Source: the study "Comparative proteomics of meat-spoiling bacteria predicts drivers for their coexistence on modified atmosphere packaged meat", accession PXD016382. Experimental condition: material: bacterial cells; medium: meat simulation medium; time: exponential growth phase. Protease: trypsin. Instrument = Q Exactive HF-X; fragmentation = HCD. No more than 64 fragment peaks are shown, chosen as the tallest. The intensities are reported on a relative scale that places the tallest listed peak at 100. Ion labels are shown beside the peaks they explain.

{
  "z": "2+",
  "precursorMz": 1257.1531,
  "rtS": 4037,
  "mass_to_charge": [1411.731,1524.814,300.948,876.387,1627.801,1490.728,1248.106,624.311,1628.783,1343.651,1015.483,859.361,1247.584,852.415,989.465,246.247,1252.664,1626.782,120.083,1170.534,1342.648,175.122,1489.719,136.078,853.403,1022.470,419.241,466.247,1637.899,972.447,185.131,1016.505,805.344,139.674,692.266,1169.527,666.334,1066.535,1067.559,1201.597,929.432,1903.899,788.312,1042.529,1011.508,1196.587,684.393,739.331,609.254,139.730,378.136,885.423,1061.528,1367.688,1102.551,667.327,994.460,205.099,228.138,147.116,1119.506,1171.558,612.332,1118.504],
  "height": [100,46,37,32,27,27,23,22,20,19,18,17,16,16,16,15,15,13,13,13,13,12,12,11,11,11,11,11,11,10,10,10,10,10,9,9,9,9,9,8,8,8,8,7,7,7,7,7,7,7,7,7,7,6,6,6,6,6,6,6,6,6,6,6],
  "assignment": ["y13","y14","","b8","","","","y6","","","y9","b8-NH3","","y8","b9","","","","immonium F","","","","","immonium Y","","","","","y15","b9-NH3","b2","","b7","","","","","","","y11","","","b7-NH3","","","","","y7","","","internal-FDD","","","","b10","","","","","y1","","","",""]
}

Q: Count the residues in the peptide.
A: 23 amino acid residues.

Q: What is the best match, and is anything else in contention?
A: AIFDDENAILPLSVYLDGAYGEK
Estimated probability: 0.90

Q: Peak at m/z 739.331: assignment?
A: The peak at m/z 739.331 comes from y7, that is, the last 7 residues (DGAYGEK), charge 1+.

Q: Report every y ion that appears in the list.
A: y1, y6, y7, y8, y9, y11, y13, y14 and y15.

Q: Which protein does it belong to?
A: L-lactate dehydrogenase (ldh, A0AAW9JV33, Carnobacterium maltaromaticum), residues 248 to 270.